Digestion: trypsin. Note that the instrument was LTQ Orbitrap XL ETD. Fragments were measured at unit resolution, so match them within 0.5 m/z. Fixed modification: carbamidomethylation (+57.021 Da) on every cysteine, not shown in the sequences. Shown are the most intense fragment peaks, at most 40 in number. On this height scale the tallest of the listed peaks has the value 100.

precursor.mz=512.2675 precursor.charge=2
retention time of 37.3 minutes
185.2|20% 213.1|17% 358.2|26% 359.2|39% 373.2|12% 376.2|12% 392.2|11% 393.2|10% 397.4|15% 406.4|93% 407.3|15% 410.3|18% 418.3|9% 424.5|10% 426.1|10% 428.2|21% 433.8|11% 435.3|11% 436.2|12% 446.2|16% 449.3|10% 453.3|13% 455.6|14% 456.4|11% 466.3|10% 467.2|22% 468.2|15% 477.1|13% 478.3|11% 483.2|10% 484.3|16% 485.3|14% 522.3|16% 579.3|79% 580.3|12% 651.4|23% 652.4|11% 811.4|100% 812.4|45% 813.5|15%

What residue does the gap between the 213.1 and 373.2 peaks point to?
The peaks are 160.1 apart, matching cysteine (C) with carbamidomethylation with residue mass 160.0.

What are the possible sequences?
LVCEYLAR (confidence 0.99)

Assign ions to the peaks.
185.2 [a2] | 213.1 [b2] | 359.2 [y3] | 373.2 [b3] | 406.4 [y6 2+] | 484.3 [b4-H2O] | 522.3 [y4] | 651.4 [y5] | 652.4 [y5 13C] | 811.4 [y6] | 812.4 [y6 13C]

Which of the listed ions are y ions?
y3, y4, y5 and y6.

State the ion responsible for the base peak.
The peak at m/z 811.4 belongs to y6, i.e. the last 6 residues (CEYLAR), charge 1+.

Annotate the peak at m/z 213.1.
The ion b2 accounts for m/z 213.1: the first 2 residues (LV), charge 1+.